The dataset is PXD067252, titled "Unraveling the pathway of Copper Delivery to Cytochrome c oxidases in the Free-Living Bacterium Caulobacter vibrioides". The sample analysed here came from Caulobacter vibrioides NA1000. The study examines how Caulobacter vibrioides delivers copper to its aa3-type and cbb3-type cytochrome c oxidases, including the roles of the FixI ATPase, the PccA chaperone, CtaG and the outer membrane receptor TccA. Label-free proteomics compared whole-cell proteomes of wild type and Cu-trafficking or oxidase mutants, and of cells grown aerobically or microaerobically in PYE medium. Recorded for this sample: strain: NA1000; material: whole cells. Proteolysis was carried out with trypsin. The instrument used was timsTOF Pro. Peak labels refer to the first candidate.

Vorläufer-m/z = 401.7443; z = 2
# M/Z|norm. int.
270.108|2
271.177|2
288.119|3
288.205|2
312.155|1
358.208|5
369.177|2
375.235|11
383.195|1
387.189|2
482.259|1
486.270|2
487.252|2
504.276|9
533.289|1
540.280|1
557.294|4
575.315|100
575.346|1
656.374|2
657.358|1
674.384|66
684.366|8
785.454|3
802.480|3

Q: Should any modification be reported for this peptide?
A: No, none to report.

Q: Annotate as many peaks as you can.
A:
288.205	y2
375.235	y3
504.276	y4
575.315	y5
674.384	y6
271.177	y2-NH3
358.208	y3-NH3
486.270	y4-H2O
487.252	y4-NH3
656.374	y6-H2O
657.358	y6-NH3
802.480	precursor
270.108	internal AES-H2O
288.119	internal AES
387.189	internal VAES

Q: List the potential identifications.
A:
1. KVAESIR	very strong, 99%

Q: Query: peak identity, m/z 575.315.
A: At m/z 575.315 the ion is y5, which denotes the last 5 residues (AESIR), charge 1+.

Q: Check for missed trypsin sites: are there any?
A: Missed after K1; count 1.